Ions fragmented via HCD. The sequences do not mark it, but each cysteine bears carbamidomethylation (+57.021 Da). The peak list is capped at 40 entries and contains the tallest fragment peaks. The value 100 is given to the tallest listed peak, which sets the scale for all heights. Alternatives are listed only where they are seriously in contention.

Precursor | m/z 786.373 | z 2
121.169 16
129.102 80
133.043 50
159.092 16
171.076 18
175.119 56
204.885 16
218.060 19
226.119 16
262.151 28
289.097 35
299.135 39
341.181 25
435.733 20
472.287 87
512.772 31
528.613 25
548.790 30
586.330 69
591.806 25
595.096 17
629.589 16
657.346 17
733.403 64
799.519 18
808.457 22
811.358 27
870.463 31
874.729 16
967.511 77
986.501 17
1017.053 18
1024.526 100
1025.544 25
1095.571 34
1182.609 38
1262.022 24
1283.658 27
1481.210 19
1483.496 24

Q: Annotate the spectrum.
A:
y1 175.119
y2 262.151
y4 472.287
y5 586.330
y6 733.403
y7 870.463
y7^2+ 435.733
y8 967.511
y9 1024.526
y9^2+ 512.772
y10 1095.571
y11 1182.609
y11^2+ 591.806
y12 1283.658
b3 289.097
internal-GC 218.060
internal-AGP 226.119
immonium C(cam) 133.043

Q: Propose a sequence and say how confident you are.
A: AGCTSAGPHFNPLSR
Confidence: very strong